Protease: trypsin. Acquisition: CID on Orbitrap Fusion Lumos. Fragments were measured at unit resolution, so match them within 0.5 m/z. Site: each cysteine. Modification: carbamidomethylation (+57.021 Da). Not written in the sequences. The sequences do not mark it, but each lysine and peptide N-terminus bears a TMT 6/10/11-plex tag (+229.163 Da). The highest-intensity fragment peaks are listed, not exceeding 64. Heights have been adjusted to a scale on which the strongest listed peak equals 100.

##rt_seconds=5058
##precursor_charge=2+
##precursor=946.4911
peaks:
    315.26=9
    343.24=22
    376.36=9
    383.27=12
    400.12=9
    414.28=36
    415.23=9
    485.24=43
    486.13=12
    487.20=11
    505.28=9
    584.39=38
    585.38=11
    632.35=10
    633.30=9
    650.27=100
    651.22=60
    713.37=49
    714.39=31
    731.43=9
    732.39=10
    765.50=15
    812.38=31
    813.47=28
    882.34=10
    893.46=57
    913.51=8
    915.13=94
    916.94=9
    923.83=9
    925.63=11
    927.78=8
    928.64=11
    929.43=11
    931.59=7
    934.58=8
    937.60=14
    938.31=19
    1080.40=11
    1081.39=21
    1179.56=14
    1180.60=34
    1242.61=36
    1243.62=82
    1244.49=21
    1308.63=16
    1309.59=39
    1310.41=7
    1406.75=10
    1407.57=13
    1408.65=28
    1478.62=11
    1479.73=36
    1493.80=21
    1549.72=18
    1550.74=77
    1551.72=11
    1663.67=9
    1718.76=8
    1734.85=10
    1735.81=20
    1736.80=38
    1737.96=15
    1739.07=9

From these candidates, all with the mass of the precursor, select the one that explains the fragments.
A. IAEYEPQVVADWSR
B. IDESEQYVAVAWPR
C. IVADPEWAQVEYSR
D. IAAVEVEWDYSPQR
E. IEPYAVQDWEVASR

It's D: IAAVEVEWDYSPQR. For the b and y ions, the match counts are 4 for A, 4 for B, 4 for C, 17 for D and 3 for E.

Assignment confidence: secure, 99%
Peaks accounted for: 315.26 = a1 | 343.24 = b1 | 400.12 = y3 | 414.28 = b2 | 415.23 = b2 isotope | 485.24 = b3 | 486.13 = b3 isotope | 487.20 = y4 | 584.39 = b4 | 585.38 = b4 isotope | 632.35 = y5-H2O | 650.27 = y5 | 713.37 = b5 | 765.50 = y6 | 812.38 = b6 | 913.51 = a7 | 937.60 = p-H2O++ | 1080.40 = y8 | 1179.56 = y9 | 1242.61 = b9 | 1308.63 = y10 | 1407.57 = y11 | 1478.62 = y12 | 1549.72 = y13